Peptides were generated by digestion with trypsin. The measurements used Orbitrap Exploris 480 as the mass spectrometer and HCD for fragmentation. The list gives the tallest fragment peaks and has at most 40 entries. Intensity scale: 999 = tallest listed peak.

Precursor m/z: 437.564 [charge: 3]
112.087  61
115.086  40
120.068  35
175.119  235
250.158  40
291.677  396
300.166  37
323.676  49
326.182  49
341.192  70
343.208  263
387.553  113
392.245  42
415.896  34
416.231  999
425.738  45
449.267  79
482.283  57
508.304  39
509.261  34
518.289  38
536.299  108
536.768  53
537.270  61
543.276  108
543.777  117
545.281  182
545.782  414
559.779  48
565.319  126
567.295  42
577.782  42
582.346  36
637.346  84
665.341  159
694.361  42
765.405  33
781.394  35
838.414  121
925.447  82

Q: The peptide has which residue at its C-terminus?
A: Residue: arginine (R).

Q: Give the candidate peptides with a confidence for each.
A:
1) (+304.21)-SGSEM(+15.99)RPAR (99%)

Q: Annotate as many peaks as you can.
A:
175.119 y1
343.208 y3
250.158 y4++
323.676 y5++
392.245 b1
449.267 b2
536.299 b3
665.341 b4
326.182 y3-NH3
482.283 y4-NH3
582.346 y5-CH4SO
291.677 y5-CH4SO++
518.289 b3-H2O
559.779 b8-H2O++
508.304 a3
637.346 a4
416.231 p-CH4SO+++
112.087 imm R-NH3